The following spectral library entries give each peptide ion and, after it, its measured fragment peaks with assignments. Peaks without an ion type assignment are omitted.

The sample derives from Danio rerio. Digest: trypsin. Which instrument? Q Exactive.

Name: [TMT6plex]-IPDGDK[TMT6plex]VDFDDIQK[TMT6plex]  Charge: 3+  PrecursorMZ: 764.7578
{230.170, 100.0} "intact tag"
{315.259, 28.3} "a1"
{343.254, 24.8} "b1"
{376.276, 7.9} "y1"
{504.335, 7.6} "y2"
{555.336, 4.3} "b3"
{617.418, 13.8} "y3"
{649.873, 3.2} "b8^2"
{727.383, 2.9} "b5"
{732.449, 8.1} "y4"
{869.480, 7.5} "y11^2"
{994.539, 9.9} "y6"
{1109.566, 3.4} "y7"
Match probability: 99%

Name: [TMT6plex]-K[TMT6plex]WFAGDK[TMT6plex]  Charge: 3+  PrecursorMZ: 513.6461
{120.081, 19.9} "imm F"
{159.092, 5.0} "imm W"
{230.170, 100.0} "intact tag"
{294.217, 5.4} "b1^2"
{376.276, 44.5} "y1"
{387.258, 5.9} "b2^2"
{548.325, 15.4} "y3"
{619.363, 19.3} "y4"
{766.426, 7.7} "y5"
Match probability: 99%

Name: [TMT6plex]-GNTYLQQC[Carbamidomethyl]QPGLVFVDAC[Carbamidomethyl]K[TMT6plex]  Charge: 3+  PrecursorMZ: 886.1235
{101.072, 19.4} "imm Q"
{155.082, 20.4} "internal PG"
{230.170, 100.0} "intact tag"
{268.166, 17.6} "internal PGL"
{376.276, 50.0} "y1"
{502.285, 52.7} "b3"
{536.305, 24.2} "y2"
{607.343, 28.4} "y3"
{665.348, 53.1} "b4"
{722.372, 65.6} "y4"
{778.429, 87.8} "b5"
{906.487, 55.9} "b6"
{968.508, 47.9} "y6"
Match probability: 99%

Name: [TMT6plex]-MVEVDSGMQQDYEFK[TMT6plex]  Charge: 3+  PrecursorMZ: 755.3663
{104.053, 19.4} "imm M"
{136.076, 30.1} "imm Y"
{230.171, 85.1} "intact tag"
{361.210, 21.4} "b1"
{376.276, 62.0} "y1"
{460.279, 36.4} "b2"
{523.346, 100.0} "y2"
{589.323, 90.3} "b3"
{688.391, 33.9} "b4"
{803.418, 33.9} "b5"
{815.449, 22.0} "y4"
{947.468, 87.4} "b7"
Match probability: 99%

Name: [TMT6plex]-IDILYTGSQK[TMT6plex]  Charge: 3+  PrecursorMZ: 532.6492
{101.072, 7.6} "imm Q"
{136.076, 70.8} "imm Y"
{159.076, 2.5} "internal TG"
{230.170, 35.0} "intact tag"
{343.254, 11.3} "b1"
{376.276, 34.2} "y1"
{458.281, 100.0} "b2"
{487.309, 10.7} "y2-NH3"
{504.335, 4.7} "y2"
{543.370, 4.2} "a3"
{571.366, 57.3} "b3"
{591.367, 11.7} "y3"
{648.387, 14.7} "y4"
{656.454, 4.5} "a4"
{684.449, 35.9} "b4"
{749.436, 9.1} "y5"
{847.511, 2.9} "b5"
Match probability: 99%

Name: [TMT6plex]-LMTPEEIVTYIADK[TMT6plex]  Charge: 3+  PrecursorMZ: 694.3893
{136.076, 47.2} "imm Y"
{227.103, 7.1} "internal PE"
{230.171, 45.6} "intact tag"
{343.255, 10.7} "b1"
{356.146, 10.6} "internal PEE"
{376.276, 65.7} "y1"
{474.295, 22.3} "b2"
{491.304, 27.6} "y2"
{547.347, 7.2} "a3"
{562.341, 62.3} "y3"
{575.342, 61.7} "b3"
{675.423, 26.0} "y4"
{773.446, 8.9} "a5"
{801.439, 28.2} "b5"
{838.486, 6.6} "y5"
{902.484, 11.0} "a6"
{930.482, 100.0} "b6"
{939.531, 6.6} "y6"
{1043.563, 9.2} "b7"
Match probability: 99%